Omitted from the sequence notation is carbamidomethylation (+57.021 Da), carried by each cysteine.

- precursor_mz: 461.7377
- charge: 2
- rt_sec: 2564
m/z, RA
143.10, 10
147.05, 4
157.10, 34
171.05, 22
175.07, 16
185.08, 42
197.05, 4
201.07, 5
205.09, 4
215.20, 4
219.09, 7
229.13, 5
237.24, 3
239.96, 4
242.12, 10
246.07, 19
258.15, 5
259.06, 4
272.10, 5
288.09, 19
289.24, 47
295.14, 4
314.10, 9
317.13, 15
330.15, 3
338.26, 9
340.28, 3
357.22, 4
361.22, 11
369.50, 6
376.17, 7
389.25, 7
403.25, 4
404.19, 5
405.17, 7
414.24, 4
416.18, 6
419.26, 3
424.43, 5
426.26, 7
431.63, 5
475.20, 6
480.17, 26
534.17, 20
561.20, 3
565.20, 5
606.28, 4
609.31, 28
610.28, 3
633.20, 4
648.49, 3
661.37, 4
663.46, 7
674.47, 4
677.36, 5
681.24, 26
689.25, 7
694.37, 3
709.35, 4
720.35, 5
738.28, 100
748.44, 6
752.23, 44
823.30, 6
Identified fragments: y1+ (175.07); y2+ (246.07); y3+ (317.13); y4+ (480.17); y5+ (609.31); y6+ (738.28); b2+ (185.08); b3+ (314.10); b5+ (606.28); b6+ (677.36); b7+ (748.44); y2-NH3+ (229.13); a2+ (157.10); y5+ isotope (610.28)
Ranked matches:
1) AIEEYAAR: high, 99%
Calculated mass: 921.4556 Da
Intensity explained: 43%
Cleavages seen: 6 of 7
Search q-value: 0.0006
Residues the ladder does not order: A1-I2

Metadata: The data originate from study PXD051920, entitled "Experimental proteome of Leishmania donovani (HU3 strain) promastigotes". Organism: Leishmania donovani. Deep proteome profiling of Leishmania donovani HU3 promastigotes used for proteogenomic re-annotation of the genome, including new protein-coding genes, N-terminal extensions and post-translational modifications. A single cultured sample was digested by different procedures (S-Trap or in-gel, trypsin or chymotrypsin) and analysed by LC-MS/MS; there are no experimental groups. The proteins were cleaved with trypsin. Mass spectrometer: LTQ Orbitrap Velos. MS2 resolution: low (0.5 m/z tolerance).